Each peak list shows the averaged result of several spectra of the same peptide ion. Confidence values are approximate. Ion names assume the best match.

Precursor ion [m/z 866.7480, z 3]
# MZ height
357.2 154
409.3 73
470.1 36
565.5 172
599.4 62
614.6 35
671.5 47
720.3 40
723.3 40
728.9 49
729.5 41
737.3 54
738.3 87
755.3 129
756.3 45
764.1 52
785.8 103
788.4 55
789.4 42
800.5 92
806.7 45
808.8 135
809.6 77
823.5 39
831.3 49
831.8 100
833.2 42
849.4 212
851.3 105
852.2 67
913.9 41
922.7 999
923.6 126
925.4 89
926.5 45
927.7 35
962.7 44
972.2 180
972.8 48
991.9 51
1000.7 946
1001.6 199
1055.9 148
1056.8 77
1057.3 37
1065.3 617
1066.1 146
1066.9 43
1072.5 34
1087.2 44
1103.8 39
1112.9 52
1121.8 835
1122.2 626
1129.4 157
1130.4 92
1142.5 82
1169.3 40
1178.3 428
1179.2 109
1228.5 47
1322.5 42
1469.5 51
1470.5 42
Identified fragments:
m/z 357.2: b3
m/z 409.3: y3
m/z 470.1: b4
m/z 565.5: y9^2+
m/z 599.4: b5
m/z 671.5: y11^2+
m/z 728.9: y12^2+
m/z 737.3: b7-18
m/z 738.3: b7-17
m/z 755.3: b7
m/z 756.3: b7 M+1
m/z 764.1: b14^2+
m/z 785.8: y20^3+
m/z 788.4: y6
m/z 808.8: y13^2+
m/z 851.3: b8-17
m/z 852.2: b8-17 M+1
m/z 922.7: y15^2+
m/z 925.4: y7
m/z 926.5: y7 M+1
m/z 972.2: y16^2+
m/z 1000.7: y17^2+
m/z 1055.9: y18-18^2+
m/z 1065.3: y18^2+
m/z 1072.5: y8
m/z 1121.8: y19^2+
m/z 1129.4: y9
m/z 1130.4: y9 M+1
m/z 1142.5: b10
m/z 1178.3: y20^2+
m/z 1228.5: y10
m/z 1469.5: b13
m/z 1470.5: b13 M+1
Peptide candidates:
1. NEILEGVLNC(cam)DLVGFHTYDYAR, 99%
Share of listed intensity explained: 70%; Cleavages seen: 15 of 21; From protein: Alpha,alpha-trehalose-phosphate synthase [UDP-forming] (tps1, P40387); Position in protein: 202-223; Stretches of unproven order: N1-E2, L8-N9, T17-D19, Y20-R22

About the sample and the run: The sample was obtained from Schizosaccharomyces pombe. The peptide ions were fragmented by CID. MS2 resolution: low (0.5 m/z tolerance).